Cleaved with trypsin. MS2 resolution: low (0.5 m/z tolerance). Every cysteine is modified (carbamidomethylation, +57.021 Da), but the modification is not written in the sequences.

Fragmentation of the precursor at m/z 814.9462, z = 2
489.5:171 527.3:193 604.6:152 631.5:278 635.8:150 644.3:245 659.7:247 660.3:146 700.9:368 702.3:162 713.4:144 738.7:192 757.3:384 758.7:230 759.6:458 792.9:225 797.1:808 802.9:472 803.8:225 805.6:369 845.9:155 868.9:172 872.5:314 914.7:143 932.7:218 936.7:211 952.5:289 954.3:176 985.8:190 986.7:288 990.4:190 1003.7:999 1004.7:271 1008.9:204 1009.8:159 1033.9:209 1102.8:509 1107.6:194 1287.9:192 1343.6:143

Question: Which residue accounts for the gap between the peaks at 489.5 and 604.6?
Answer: That is a gap of 115.1, so it matches aspartate (D) (residue mass 115.0).

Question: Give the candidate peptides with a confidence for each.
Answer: DLINAVAEQADLTKK [0.99]

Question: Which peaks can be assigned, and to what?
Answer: 489.5 -> y4; 604.6 -> y5 +D; 932.7 -> y8 +EQA; 1003.7 -> y9 +A; 1102.8 -> y10 +V; 1287.9 -> y12 +NA; 700.9 -> y13 2+ +I; 527.3 -> b5; 805.6 -> precursor-H2O 2+; 1004.7 -> y9 iso1